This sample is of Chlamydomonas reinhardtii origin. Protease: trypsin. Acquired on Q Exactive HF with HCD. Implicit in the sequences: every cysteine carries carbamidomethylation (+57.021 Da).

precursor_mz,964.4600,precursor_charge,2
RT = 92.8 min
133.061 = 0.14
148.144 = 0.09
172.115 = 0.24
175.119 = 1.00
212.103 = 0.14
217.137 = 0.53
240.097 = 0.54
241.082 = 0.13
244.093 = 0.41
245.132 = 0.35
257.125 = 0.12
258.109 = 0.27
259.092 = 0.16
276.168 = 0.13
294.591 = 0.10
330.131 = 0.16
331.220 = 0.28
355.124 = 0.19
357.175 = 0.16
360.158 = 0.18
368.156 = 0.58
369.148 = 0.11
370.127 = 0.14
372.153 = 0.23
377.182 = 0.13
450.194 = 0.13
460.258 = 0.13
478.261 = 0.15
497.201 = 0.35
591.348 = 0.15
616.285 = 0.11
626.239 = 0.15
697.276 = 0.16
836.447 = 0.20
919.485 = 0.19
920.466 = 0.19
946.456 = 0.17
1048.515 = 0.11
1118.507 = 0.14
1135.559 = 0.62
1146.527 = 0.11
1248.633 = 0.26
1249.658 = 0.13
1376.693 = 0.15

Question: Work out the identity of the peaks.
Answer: 175.119 [y1], 276.168 [y2], 478.261 [y4], 591.348 [y5], 836.447 [y8], 245.132 [b2], 360.158 [b3], 460.258 [y4-H2O], 919.485 [y9-CH4SO], 1135.559 [y11-CH4SO], 1376.693 [y13-CH4SO], 217.137 [a2], 357.175 [LDQ internal], 372.153 [DQQ internal]

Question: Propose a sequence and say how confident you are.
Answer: MLDQQLSEM(+15.99)GSTLTTTR
Chance of being right: 99%

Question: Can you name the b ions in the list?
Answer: b2 and b3.

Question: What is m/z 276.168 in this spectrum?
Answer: m/z 276.168 is identified as y2, representing the last 2 residues (TR), charge 1+.

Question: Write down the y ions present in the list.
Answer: y1, y2, y4, y5 and y8.

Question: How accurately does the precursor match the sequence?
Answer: The m/z should be 964.4586 in theory, so the error is +1.4 ppm.